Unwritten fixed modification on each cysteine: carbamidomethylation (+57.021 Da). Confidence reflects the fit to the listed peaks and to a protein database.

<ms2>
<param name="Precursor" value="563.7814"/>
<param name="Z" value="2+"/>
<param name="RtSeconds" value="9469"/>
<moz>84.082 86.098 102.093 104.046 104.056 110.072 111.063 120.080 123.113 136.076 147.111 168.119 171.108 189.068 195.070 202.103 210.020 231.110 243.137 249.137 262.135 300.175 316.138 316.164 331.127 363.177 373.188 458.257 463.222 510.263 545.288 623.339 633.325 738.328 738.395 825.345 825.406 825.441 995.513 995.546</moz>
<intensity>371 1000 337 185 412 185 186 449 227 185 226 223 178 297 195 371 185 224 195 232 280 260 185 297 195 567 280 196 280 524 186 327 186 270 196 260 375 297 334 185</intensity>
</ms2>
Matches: {"MGISDIFTDK": 0.99}
PTMs: none; Molecular formula: C49H79N11O17S; Theoretical neutral mass: 1125.5376 Da; Explained intensity: 49%; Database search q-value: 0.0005; Source protein: Serine protease inhibitor A6 (serpina6, Q00387); Position in protein: 347-356; Neutral mass: 1125.548 Da
Ion assignments: y1 = 147.111, y2 = 262.135, y3 = 363.177, y4 = 510.263, y5 = 623.339, y6 = 738.395, y7 = 825.406, y9 = 995.513, b2 = 189.068, a1 = 104.056, int. SDIF = 463.222, imm(K-NH3) = 84.082, imm(L/I) = 86.098, imm(F) = 120.080

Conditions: In terms of species, the sample is from Xenopus laevis. Peptides were produced with trypsin as the protease.